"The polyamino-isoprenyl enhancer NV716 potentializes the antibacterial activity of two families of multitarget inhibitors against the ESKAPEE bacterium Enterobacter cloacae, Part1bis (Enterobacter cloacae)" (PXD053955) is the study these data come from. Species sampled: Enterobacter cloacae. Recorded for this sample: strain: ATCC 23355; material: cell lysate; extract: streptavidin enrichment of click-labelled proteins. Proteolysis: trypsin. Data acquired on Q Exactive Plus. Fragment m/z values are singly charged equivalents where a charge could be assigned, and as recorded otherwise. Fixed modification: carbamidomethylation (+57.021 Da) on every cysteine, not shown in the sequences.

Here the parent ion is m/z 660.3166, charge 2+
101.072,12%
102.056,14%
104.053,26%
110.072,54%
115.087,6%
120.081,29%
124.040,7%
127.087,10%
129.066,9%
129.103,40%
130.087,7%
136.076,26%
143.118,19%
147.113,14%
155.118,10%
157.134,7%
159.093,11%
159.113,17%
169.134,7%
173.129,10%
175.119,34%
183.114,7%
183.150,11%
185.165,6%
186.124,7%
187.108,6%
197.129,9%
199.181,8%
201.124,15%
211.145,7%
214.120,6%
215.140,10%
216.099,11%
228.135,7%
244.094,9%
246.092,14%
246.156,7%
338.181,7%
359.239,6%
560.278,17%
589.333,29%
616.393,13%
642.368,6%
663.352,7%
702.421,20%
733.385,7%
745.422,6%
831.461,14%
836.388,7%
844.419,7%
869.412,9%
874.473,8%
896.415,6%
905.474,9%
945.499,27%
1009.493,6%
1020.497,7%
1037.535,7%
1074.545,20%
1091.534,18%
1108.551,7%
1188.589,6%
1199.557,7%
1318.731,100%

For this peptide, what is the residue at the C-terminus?
Arginine, symbol R.

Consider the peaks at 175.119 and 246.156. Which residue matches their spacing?
The gap comes to 71.037. The residue that fits is alanine (A), residue mass 71.037.

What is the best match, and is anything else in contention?
1. MNENEITELAR [almost certain, 99%]

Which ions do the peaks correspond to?
- 175.119: y1
- 589.333: y5
- 945.499: y8
- 104.053: immonium M
- 702.421: y6
- 1074.545: y9
- 102.056: immonium E
- 831.461: y7
- 246.092: b2
- 246.156: y2
- 359.239: y3
- 1188.589: y10